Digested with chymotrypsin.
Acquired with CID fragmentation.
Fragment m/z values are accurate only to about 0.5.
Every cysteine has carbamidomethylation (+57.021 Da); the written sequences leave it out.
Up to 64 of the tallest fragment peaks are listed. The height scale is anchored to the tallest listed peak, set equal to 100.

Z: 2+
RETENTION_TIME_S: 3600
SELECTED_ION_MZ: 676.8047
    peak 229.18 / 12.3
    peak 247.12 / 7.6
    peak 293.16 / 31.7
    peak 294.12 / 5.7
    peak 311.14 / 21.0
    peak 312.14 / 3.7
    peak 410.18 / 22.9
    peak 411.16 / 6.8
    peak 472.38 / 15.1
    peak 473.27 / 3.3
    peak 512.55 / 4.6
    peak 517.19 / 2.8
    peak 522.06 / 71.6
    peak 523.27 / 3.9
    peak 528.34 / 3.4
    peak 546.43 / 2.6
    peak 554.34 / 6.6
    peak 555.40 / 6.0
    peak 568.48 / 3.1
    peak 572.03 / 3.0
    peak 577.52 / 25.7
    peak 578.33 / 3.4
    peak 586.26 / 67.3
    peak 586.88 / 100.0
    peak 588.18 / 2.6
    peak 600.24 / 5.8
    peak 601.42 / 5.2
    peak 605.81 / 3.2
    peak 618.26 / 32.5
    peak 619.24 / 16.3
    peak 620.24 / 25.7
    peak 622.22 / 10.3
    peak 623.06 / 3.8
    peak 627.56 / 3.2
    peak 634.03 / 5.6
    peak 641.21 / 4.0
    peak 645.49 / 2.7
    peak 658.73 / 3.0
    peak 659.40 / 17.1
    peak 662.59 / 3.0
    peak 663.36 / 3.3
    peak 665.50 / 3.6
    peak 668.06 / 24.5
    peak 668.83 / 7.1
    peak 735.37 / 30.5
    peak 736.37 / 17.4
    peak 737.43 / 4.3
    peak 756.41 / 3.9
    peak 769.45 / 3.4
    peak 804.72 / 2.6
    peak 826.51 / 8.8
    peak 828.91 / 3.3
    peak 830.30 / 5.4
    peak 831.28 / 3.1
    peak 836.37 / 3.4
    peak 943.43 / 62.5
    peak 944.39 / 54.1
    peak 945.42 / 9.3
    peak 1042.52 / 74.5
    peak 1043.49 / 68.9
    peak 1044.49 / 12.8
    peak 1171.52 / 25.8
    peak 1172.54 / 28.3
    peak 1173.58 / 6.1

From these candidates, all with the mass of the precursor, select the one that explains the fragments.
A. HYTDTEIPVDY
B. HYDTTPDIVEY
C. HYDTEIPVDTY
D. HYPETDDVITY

Option: B; peptide: HYDTTPDIVEY.

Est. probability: 0.99
Labelled peaks: b9 at 1042.52, b9^2+ at 522.06, b10^2+ at 586.26, b8 at 943.43, b5 at 618.26, y2-H2O at 293.16, y6 at 735.37, b10 at 1171.52, b10-H2O^2+ at 577.52, y5-H2O at 620.24, precursor-H2O^2+ at 668.06, y3 at 410.18, y2 at 311.14, y6 M+1 at 736.37, b5 M+1 at 619.24, b8^2+ at 472.38, y3 M+1 at 411.16, b5-H2O at 600.24, b7 at 830.30, y4 at 523.27, y7 at 836.37, b7 M+1 at 831.28, b4 at 517.19